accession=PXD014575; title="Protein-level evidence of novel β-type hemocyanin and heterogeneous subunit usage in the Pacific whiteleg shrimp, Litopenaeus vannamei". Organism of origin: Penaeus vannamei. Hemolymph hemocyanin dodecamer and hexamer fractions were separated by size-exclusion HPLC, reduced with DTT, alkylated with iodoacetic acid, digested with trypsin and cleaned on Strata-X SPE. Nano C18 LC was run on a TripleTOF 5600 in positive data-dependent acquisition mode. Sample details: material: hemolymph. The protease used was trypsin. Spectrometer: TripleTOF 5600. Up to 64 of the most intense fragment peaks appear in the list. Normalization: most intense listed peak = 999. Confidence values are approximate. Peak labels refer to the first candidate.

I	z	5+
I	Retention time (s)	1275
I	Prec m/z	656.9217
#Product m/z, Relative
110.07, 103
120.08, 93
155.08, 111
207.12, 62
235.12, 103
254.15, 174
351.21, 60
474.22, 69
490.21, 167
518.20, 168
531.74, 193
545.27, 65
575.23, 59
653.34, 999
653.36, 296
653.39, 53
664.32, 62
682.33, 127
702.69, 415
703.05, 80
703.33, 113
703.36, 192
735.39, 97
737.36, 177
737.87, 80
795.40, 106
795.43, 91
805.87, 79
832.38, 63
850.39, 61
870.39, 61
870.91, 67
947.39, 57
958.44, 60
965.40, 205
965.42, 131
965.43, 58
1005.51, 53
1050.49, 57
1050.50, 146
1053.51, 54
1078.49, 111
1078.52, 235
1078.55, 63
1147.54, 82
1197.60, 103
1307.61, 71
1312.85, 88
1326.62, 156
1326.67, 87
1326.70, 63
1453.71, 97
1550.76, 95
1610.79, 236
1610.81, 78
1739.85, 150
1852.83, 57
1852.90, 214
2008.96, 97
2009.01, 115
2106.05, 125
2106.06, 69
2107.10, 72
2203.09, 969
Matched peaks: imm. H at 110.07, imm. F at 120.08, int(PH) at 235.12, int(PGV) at 254.15, int(PPGV) at 351.21, a5 at 490.21, b5 at 518.20, b6 at 575.23, y5 at 653.34, int(PHGKFD) at 682.33, y18+++ at 702.69, y12++ at 737.36, b8-H2O at 832.38, b8 at 850.39, y14++ at 870.39, b9-H2O at 947.39, b9 at 965.42, a10 at 1050.50, y18++ at 1053.51, b10 at 1078.49, y9-H2O at 1078.55, y10 at 1197.60, y11 at 1326.62, y13 at 1610.79, y14 at 1739.85, y15 at 1852.90, y17 at 2009.01, y18 at 2106.05, y19 at 2203.09
Candidate sequences:
#1 [Gln->pyro-Glu]-QGDPHGKFDLPPGVLEHFETATRDPSFFR (confidence 0.99)
PTMs: cyclisation to pyroglutamate on the N-terminus | Elemental formula: C150H214N40O44 | Theoretical neutral mass: 3279.5738 Da | Mass error: -0.5 ppm | Bonds covered: 14 of 28 | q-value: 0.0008